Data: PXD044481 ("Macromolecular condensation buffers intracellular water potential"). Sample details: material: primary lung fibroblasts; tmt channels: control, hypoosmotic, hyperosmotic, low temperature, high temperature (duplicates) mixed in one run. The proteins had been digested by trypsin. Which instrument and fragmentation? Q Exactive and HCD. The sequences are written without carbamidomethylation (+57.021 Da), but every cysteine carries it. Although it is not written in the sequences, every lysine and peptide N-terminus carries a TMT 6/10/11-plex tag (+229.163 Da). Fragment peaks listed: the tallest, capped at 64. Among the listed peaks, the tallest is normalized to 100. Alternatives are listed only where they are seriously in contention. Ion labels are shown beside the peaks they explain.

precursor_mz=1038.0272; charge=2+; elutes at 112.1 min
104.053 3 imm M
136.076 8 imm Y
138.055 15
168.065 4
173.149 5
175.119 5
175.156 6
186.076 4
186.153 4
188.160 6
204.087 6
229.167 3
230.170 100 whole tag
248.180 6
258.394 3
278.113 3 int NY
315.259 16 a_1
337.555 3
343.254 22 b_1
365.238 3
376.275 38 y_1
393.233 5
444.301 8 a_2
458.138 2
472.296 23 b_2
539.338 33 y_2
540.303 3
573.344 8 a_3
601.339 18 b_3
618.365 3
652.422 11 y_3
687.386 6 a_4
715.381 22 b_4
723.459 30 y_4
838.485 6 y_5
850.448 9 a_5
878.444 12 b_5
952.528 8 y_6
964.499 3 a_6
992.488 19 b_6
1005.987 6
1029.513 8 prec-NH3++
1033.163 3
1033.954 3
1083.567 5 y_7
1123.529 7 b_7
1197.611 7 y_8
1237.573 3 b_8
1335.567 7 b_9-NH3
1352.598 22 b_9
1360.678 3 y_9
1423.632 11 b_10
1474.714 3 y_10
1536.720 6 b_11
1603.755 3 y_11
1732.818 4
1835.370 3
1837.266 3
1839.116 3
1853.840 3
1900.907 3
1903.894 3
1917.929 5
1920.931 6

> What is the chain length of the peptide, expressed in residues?
Residues: 13.

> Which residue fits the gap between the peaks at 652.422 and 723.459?
Gap: 71.037 | Match: alanine (A) | Residue mass: 71.037

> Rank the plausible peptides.
LEENYNMNDALYK (prob. 99%)

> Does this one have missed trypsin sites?
None were missed.

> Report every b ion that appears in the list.
b1, b2, b3, b4, b5, b6, b7, b8, b9, b10 and b11.

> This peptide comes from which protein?
Serpin B6 (Serpinb6, Q60854), residues 278 to 290 (shared; other genes: 1).